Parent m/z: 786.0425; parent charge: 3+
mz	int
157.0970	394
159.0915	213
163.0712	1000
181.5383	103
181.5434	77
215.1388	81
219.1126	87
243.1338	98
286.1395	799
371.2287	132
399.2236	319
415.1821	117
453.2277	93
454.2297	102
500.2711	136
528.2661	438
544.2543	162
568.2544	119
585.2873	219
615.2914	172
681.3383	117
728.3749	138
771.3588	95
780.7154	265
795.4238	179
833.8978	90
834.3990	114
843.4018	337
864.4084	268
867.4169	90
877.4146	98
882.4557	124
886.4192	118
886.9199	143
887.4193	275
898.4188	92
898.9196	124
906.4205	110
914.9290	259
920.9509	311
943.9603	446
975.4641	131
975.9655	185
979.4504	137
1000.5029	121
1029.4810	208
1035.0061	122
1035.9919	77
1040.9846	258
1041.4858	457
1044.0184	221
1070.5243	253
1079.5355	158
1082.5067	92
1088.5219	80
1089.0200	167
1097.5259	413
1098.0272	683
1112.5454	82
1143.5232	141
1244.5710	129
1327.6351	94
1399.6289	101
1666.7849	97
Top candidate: GVEIEGPLSTETNWDIAHMISG
Chance of being right: 0.99
Other contenders: n/a
Chemical formula: C102H158N26O36S
Precursor mass error: +0.2 ppm
Explained intensity: 71%
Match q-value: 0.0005
Taxon: Homo sapiens
Observed mass: 2355.106 Da
Cleavage: one end was not made by the enzyme
Order not shown by the fragments: G1-V2, P7-L8, T10-E11, S21-G22
Ions assigned: 163.0712 [y2] | 286.1395 [b3] | 1098.0272 [b20²⁺+i] | 1041.4858 [b19²⁺+i] | 528.2661 [b5] | 1097.5259 [b20²⁺] | 157.0970 [b2] | 843.4018 [y8] | 399.2236 [b4] | 887.4193 [y16²⁺+2i] | 914.9290 [y17²⁺] | 1040.9846 [b19²⁺] | 585.2873 [b6] | 159.0915 [imm W] | 1029.4810 [y9] | 975.9655 [b18²⁺+i] | 795.4238 [b8] | 615.2914 [y6] | 1089.0200 [b20-NH3²⁺] | 544.2543 [y5] | 886.9199 [y16²⁺+i] | 1143.5232 [y10] | 728.3749 [y7] | 979.4504 [y18²⁺] | 500.2711 [a5] | 371.2287 [a4] | 975.4641 [b18²⁺] | 1244.5710 [y11] | 882.4557 [b9] | 886.4192 [y16²⁺] | 906.4205 [y17-NH3²⁺] | 877.4146 [y16-H2O²⁺] | 243.1338 [int EI] | 1327.6351 [b13] | 453.2277 [int IAHM] | 1112.5454 [b11] | 215.1388 [int EI-CO] | 1088.5219 [b20-H2O²⁺] | 1035.9919 [y19²⁺]

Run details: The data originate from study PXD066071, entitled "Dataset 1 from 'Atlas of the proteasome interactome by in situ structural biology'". Derived from Homo sapiens. Cells crosslinked with SDA and UV, streptavidin pull-down, TEV elution, digestion; peptides fractionated by size exclusion (Superdex 30) then SCX; Orbitrap Eclipse, BoxCar acquisition, optional FAIMS. Sample details: treatment: in situ SDA crosslinking with UV; fraction: SEC fraction 6. Proteolysis was carried out with trypsin. These spectra were measured on Orbitrap Eclipse.